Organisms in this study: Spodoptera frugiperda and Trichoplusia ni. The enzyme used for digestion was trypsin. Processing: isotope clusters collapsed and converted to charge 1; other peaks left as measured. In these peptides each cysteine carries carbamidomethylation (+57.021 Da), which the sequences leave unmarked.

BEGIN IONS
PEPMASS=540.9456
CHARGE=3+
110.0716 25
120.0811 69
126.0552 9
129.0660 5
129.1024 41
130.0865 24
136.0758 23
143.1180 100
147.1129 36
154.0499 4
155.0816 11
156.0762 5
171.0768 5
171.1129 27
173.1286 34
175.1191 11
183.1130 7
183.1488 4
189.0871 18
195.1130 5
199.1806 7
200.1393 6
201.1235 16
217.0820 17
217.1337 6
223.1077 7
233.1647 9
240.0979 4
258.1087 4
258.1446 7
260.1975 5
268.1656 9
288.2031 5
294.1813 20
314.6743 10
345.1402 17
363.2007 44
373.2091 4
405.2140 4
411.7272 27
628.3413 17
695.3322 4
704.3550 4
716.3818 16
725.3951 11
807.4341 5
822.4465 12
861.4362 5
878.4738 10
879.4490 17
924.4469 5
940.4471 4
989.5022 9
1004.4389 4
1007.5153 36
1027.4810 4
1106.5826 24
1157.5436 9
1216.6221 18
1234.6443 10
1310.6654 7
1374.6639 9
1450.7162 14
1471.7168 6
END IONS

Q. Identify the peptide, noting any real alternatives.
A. AVSEQVEAERVEFK [99%]

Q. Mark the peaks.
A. 147.1129 -> y1 +K, 294.1813 -> y2 +F, 807.4341 -> y6, 878.4738 -> y7 +A, 1007.5153 -> y8 +E, 1106.5826 -> y9 +V, 1234.6443 -> y10 +Q, 1450.7162 -> y12 +SE, 171.1129 -> b2 +AV, 258.1446 -> b3 +S, 129.1024 -> y1-H2O, 130.0865 -> y1-NH3, 405.2140 -> y3-H2O, 989.5022 -> y8-H2O, 1216.6221 -> y10-H2O, 143.1180 -> a2, 189.0871 -> int. SE-CO, 217.0820 -> int. SE, 240.0979 -> int. EQ-H2O, 258.1087 -> int. EQ, 345.1402 -> int. SEQ, 120.0811 -> imm F

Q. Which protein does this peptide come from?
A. MICOS complex subunit MIC60 (SFRICE_016623, A0A2H1V2V6, Spodoptera frugiperda), residues 178 to 191; it is shared, with other genes numbering 1.

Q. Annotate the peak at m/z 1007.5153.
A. What appears at m/z 1007.5153 is y8, namely the last 8 residues (EAERVEFK), charge 1+.

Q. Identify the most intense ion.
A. m/z 143.1180, ion a2, the first 2 residues (AV), charge 1+, minus CO.